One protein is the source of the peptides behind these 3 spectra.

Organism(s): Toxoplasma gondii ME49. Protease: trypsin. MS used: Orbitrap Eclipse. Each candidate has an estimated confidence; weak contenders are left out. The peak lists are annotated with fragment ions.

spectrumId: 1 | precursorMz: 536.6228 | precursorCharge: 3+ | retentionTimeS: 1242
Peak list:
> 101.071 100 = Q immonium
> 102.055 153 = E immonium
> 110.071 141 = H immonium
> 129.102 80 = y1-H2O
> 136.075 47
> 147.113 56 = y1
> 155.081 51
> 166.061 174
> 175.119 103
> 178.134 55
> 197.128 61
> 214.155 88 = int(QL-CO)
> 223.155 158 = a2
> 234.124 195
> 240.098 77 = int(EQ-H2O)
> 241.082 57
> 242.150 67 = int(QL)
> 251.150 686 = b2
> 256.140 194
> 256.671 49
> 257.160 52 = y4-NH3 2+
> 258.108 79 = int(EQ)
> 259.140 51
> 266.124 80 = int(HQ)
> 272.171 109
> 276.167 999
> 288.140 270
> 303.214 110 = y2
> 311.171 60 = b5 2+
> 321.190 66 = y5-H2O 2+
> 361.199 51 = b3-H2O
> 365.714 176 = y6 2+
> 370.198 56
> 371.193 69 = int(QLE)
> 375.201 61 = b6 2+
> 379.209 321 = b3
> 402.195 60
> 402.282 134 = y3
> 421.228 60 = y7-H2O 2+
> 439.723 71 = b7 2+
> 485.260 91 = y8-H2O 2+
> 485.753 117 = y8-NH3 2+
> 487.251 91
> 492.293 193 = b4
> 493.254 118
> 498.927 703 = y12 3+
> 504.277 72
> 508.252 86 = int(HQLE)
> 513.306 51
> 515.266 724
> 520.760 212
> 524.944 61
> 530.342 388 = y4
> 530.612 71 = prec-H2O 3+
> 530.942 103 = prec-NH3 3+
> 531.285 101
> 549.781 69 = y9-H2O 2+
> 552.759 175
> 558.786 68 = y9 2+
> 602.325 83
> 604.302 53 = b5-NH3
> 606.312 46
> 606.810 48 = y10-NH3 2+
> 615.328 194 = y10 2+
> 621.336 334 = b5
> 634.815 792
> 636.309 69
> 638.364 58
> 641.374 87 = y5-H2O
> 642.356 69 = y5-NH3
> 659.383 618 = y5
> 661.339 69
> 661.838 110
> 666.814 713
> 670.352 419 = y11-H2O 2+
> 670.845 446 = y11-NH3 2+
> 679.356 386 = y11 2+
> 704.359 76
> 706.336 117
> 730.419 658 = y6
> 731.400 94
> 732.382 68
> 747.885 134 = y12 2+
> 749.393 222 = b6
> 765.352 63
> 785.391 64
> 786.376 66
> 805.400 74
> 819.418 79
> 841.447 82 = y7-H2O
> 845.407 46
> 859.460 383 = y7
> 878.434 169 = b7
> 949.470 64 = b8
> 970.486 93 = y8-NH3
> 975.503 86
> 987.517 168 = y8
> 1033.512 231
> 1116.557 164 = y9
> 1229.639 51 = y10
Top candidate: LHQLEQEAEQVRK
Confidence: 99%
Not ruled out: n/a
Another precursor seems to contribute: RRM(ox)DVEVSDIDTR [z=3] - y1 175.119, y2 276.167, y4 504.277, y6 706.336, y7 805.400, y9 1033.512

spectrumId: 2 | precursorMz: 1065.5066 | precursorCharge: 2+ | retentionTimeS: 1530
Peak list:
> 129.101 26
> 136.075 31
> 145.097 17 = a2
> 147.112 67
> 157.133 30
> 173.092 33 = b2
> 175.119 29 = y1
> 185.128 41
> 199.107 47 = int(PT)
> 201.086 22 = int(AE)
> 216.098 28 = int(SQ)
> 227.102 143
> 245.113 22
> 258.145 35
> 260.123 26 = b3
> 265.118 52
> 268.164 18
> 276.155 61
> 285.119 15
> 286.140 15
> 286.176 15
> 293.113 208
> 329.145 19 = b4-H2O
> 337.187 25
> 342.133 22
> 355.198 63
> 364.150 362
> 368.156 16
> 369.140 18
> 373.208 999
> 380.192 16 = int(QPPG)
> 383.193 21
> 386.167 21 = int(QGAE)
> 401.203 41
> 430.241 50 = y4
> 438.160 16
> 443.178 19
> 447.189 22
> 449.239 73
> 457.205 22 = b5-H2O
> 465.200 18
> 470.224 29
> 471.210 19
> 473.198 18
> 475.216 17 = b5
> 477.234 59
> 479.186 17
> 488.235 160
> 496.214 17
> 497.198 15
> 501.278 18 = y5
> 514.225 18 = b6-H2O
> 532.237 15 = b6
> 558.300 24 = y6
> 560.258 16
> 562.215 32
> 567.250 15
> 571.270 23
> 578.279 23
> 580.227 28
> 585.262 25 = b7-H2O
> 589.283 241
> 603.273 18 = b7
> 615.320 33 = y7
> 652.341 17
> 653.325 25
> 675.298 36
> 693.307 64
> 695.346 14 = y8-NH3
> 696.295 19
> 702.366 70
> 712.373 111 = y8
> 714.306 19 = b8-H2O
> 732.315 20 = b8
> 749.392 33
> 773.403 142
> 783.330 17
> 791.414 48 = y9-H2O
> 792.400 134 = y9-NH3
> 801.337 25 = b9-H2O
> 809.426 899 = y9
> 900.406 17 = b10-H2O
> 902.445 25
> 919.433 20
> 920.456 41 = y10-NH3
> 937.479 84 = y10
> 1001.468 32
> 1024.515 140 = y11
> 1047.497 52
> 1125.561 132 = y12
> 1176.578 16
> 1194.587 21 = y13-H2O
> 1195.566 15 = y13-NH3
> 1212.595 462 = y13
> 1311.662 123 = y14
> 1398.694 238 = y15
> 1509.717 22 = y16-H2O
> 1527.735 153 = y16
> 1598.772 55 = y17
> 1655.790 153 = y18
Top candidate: TASSQGAESVSTSQPPGGAGPTR
Confidence: 99%
Not ruled out: n/a

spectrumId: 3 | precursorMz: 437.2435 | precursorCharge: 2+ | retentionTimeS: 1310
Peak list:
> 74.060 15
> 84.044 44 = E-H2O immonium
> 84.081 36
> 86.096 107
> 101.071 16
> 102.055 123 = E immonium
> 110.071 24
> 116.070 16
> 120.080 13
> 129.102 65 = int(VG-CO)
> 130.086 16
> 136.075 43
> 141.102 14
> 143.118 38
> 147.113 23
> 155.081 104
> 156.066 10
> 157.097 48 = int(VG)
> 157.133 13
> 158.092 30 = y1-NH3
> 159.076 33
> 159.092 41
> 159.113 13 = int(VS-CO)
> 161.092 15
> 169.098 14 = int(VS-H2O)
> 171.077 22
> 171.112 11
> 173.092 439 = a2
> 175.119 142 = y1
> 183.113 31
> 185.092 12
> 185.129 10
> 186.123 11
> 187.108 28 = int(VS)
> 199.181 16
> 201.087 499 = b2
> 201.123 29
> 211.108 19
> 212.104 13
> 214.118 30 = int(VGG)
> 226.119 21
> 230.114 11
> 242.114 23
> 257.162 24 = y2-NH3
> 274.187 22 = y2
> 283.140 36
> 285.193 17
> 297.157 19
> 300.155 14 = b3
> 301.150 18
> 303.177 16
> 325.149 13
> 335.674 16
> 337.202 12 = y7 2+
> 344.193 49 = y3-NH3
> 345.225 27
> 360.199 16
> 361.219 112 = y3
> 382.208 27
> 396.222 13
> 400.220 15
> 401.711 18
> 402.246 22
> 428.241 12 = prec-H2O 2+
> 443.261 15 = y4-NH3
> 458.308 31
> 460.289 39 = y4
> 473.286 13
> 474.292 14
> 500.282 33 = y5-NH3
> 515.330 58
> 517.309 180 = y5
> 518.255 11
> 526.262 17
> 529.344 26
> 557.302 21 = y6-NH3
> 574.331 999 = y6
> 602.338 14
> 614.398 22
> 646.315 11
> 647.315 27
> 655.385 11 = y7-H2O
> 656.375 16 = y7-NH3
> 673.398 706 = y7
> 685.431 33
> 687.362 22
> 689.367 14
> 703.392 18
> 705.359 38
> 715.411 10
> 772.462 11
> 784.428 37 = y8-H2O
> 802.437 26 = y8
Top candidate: AEVGGVSVR
Confidence: 99%
Not ruled out: n/a
Another precursor seems to contribute: DGKPGAAGQALAVR [z=3] - b3 301.150, y3 345.225, y4 458.308, b6 526.262, y5 529.344

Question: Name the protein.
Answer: Transmembrane protein (TGME49_241240, S8GFM4).

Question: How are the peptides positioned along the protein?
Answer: AEVGGVSVR (198-206), TASSQGAESVSTSQPPGGAGPTR (207-229), LHQLEQEAEQVRK (297-309).

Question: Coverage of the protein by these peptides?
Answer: The sequence coverage is 45 of 706 residues, equal to 6%.